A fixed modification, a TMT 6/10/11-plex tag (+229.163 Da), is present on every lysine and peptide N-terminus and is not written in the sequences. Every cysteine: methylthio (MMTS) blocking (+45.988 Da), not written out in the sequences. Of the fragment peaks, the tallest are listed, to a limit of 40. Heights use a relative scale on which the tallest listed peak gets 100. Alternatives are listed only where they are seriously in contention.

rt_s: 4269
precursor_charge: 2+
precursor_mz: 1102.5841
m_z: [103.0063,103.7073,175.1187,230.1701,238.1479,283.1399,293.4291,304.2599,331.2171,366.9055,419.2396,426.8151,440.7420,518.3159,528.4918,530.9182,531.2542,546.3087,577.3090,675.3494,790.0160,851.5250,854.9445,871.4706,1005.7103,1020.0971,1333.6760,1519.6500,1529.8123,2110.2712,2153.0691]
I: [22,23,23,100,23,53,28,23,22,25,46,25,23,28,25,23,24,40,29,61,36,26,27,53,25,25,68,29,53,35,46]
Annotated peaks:
175.1187 → y1
419.2396 → y3
1333.6760 → y12
1529.8123 → y14
331.2171 → b1
546.3087 → b3
675.3494 → b4
871.4706 → b6
518.3159 → a3
283.1399 → int. PGQ
230.1701 → whole tag
Peptide call: TSQEPVPGQPSSFTIPFR
Confidence: 90%
Modified residues: only the fixed ones; Molecular formula: C97[13C]4H155N24[15N]O30; Monoisotopic mass: 2203.1476 Da; Matched intensity: 50%; Cleavages seen: 6 of 17; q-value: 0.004; Organism: Oryctolagus cuniculus; Observed mass: 2203.154 Da; Order not fixed by the main ion series: S2-Q3, P5-V6, P7-I15, P16-F17

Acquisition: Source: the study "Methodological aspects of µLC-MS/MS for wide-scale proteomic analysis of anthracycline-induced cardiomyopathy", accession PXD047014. Sample: Oryctolagus cuniculus. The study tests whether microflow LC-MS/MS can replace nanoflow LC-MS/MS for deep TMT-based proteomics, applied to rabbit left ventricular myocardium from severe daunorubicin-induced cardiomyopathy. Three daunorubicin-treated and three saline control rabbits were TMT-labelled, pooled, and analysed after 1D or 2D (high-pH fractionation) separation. Sample conditions: strain: New Zealand White; material: left ventricular myocardium; tmt channels: daunorubicin-treated and saline control, 3 animals each. Digestion protease: trypsin. Instrument = Q Exactive; fragmentation = HCD.